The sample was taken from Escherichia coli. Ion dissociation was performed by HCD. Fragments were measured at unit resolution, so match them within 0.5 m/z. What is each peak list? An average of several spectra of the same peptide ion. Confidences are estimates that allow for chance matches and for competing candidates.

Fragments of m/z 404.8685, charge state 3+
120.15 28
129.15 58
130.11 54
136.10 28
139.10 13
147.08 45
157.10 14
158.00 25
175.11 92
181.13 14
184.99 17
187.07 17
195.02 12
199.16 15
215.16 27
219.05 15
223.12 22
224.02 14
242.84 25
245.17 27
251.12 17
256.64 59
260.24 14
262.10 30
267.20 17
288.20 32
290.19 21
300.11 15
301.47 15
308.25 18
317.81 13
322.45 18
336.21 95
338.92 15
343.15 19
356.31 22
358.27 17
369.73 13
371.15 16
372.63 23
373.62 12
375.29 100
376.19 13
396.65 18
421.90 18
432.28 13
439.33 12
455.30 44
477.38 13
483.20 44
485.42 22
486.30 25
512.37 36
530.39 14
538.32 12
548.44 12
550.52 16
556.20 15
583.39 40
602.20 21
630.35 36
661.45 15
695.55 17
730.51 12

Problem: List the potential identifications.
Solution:
  Q[-17.0265]SHFFAHLSR	99%

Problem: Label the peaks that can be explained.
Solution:
y1 175.11
y2 262.10
y3 375.29
y4 512.37
y5 583.39
y6 730.51
y7(2+) 439.33
b2 199.16
b3 336.21
b4 483.20
b5 630.35
y2-NH3 245.17
y3-NH3 358.27
b2-H2O 181.13
immonium F 120.15
y3 13C 376.19

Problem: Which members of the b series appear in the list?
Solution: b2, b3, b4 and b5.